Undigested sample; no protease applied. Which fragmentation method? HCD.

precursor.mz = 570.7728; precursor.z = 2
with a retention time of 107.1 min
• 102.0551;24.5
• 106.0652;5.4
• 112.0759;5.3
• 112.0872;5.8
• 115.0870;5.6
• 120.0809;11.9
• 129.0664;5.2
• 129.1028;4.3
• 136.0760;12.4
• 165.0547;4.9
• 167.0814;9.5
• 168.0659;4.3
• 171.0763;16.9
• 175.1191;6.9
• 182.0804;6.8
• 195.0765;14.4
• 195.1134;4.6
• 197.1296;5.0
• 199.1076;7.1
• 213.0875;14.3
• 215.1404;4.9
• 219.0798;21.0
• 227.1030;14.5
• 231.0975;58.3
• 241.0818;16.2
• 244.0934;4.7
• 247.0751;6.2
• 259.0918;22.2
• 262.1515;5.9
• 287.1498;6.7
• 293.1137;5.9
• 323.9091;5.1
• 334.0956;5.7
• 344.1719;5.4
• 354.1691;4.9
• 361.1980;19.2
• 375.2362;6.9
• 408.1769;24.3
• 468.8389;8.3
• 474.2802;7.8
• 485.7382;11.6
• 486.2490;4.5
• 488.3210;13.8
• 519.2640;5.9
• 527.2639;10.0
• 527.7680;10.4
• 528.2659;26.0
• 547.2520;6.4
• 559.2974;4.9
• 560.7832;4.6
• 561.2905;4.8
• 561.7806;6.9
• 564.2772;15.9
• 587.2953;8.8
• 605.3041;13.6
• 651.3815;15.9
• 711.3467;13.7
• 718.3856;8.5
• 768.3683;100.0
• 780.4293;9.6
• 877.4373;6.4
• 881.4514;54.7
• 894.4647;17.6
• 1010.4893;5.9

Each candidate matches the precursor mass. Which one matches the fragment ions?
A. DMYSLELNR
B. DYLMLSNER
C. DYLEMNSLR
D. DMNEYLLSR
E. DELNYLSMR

D, i.e. DMNEYLLSR.

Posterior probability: 99%
Peak identities: 102.06 = immonium E, 112.09 = immonium R-NH3, 136.08 = immonium Y, 175.12 = y1, 219.08 = a2, 247.08 = b2, 262.15 = y2, 375.24 = y3, 488.32 = y4, 651.38 = y5, 780.43 = y6, 877.44 = y7-NH3, 894.46 = y7